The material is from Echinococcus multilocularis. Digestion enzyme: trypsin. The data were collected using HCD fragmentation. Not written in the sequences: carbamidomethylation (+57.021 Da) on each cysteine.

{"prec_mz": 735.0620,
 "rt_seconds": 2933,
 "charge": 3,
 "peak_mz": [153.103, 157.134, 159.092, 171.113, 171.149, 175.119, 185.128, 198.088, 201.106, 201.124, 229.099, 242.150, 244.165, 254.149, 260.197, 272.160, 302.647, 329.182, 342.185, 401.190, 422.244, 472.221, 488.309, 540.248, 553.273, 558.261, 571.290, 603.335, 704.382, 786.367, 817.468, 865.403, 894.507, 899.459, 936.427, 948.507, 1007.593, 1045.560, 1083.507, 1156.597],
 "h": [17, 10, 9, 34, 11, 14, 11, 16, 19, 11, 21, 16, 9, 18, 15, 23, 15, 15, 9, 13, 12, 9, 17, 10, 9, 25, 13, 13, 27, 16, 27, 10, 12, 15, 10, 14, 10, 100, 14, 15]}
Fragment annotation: 260.197 (y2), 488.309 (y4), 603.335 (y5), 704.382 (y6), 817.468 (y7), 948.507 (y8), 1045.560 (y9), 171.113 (b2), 272.160 (b3), 1156.597 (y10-NH3), 153.103 (b2-H2O), 254.149 (b3-H2O), 472.221 (b5-H2O), 571.290 (b6-H2O), 899.459 (b10-H2O), 244.165 (a3), 157.134 (internal AL-CO), 185.128 (internal AL), 201.106 (internal PM-CO), 201.124 (internal VT), 229.099 (internal PM), 242.150 (internal LQ), 329.182 (internal LGSA), 342.185 (internal PML), 558.261 (internal PMLTD)
What it could be:
  AVTMSVLGSALQPMLTDVELK	high
Calculated monoisotopic mass: 2202.1640 Da | Precursor error: +0.1 ppm | Matched intensity: 74% | Backbone bonds with an ion: 9 of 20 | Protein's organism: Echinococcus multilocularis